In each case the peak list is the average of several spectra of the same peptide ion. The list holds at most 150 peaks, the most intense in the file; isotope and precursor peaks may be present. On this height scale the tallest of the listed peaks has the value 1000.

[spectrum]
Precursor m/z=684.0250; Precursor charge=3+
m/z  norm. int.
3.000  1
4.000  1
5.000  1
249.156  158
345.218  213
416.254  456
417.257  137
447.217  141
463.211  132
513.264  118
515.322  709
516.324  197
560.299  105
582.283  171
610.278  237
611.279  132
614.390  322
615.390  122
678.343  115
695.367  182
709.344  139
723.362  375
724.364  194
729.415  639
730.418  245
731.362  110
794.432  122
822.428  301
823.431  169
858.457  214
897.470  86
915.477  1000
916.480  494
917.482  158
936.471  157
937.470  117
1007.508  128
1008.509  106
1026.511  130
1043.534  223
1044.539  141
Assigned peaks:
mz,ion
345.218,y3 +GIR
416.254,y4 +A
515.322,y5 +V
614.390,y6 +V
729.415,y7 +D
858.457,y8 +E
915.477,y9 +G
1043.534,y10 +Q
463.211,b4
610.278,b5 +F
723.362,b6 +L
822.428,b7 +V
936.471,b8 +N
1007.508,b9 +A
897.470,y9-H2O
1026.511,y10-NH3
513.264,y10-H2O^2+
249.156,a2
582.283,a5
695.367,a6
794.432,a7
678.343,p-NH3^3+
447.217,internal-GEFL
417.257,y4 isotope
516.324,y5 isotope
611.279,b5 isotope
615.390,y6 isotope
724.364,b6 isotope
730.418,y7 isotope
823.431,b7 isotope
916.480,y9 isotope
917.482,y9 2nd isotope
937.470,b8 isotope
1008.509,b9 isotope
1044.539,y10 isotope
ID: LYGEFLVNAQGEDVVAGIR, 0.99
Modified residues: none; Molecular formula: C92H144N24O29; Matched intensity: 96%

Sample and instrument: This sample is of Zea mays origin. Fragmentation type: CID.